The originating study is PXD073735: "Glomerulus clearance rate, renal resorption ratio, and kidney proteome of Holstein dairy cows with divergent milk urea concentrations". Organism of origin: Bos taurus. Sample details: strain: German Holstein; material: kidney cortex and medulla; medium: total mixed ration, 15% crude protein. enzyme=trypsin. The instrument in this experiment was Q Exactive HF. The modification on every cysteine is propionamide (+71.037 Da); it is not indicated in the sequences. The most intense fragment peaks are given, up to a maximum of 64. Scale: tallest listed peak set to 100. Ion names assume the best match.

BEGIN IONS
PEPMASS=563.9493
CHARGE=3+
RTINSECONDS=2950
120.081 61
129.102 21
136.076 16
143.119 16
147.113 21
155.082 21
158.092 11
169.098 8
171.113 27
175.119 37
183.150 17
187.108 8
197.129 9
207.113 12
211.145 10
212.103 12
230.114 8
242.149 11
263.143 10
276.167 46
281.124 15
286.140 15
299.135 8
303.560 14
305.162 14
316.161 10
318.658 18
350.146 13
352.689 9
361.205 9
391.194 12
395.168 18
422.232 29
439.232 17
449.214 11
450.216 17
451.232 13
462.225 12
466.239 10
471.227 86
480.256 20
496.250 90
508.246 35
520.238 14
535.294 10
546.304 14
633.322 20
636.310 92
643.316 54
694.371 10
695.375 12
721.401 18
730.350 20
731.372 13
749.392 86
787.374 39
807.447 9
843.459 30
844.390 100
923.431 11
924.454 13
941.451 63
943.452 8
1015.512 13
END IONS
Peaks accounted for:
175.119: y1 +R
276.167: y2 +T
439.232: y3 +Y
496.250: y4 +G
643.316: y5 +F
730.350: y6 +S
787.374: y7 +G
844.390: y8 +G
941.451: y9 +P
471.227: y9^2
395.168: b4
508.246: b5 +I
636.310: b6 +Q
318.658: b6^2
749.392: b7 +L
158.092: y1-NH3
923.431: y9-H2O
462.225: y9-H2O^2
731.372: b7-H2O
943.452: b10-NH3
230.114: a3
480.256: a5
721.401: a7
155.082: internal-PG
183.150: internal-LP-CO
211.145: internal-LP
212.103: internal-PGG
242.149: internal-IQ
299.135: internal-PGGS
120.081: F immonium
136.076: Y immonium
Assignment: AGEHIQLPGGSFGYTR, probability 99%
Calculated mass: 1688.8271 Da | Precursor mass error: -0.6 ppm | Specificity: one end was not made by the enzyme